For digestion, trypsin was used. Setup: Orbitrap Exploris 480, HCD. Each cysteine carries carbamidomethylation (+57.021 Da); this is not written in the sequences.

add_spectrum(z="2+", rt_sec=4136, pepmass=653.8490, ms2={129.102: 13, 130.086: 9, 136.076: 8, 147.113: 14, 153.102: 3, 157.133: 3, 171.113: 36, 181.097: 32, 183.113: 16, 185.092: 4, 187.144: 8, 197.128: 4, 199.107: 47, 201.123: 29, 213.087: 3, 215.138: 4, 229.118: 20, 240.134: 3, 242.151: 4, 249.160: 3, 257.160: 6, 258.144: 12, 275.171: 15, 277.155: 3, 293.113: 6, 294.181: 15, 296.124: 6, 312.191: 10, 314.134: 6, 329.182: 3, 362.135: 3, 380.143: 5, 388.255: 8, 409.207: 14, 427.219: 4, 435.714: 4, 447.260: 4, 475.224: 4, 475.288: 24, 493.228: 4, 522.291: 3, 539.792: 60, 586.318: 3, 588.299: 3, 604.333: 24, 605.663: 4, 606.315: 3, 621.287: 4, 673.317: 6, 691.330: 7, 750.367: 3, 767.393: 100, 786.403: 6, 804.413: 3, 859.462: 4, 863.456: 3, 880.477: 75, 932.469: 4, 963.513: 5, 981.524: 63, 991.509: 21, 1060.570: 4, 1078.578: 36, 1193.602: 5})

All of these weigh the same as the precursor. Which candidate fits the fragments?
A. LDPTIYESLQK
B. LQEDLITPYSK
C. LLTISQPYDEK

Answer: A
b and y ions matched to peaks: 13 for A, 3 for B and 2 for C.

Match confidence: 99%
Fragment matches:
767.39,y6
880.48,y7
981.52,y8
539.79,y9++
199.11,internal-PT
171.11,internal-PT-CO
1078.58,y9
181.10,internal-PT-H2O
201.12,a2
604.33,y5
475.29,y4
229.12,b2
294.18,internal-PTI-H2O
275.17,y2
147.11,y1
409.21,b4-H2O
129.10,y1-H2O
258.14,y2-NH3
312.19,internal-PTI
130.09,y1-NH3
136.08,imm Y
388.26,y3
187.14,internal-TI-CO
691.33,internal-PTIYES
296.12,internal-DPT-H2O
257.16,y2-H2O
314.13,internal-DPT
293.11,internal-YE
380.14,internal-YES
1193.60,y10
963.51,y8-H2O
493.23,internal-IYES
185.09,internal-DP-CO
197.13,internal-TI-H2O
215.14,internal-TI
1060.57,y9-H2O
242.15,internal-LQ
427.22,b4
863.46,y7-NH3
750.37,y6-NH3
329.18,internal-SLQ
277.16,internal-IY
522.29,b5-H2O
362.14,internal-YES-H2O
213.09,internal-DP
249.16,internal-IY-CO
586.32,y5-H2O
588.30,y10-H2O++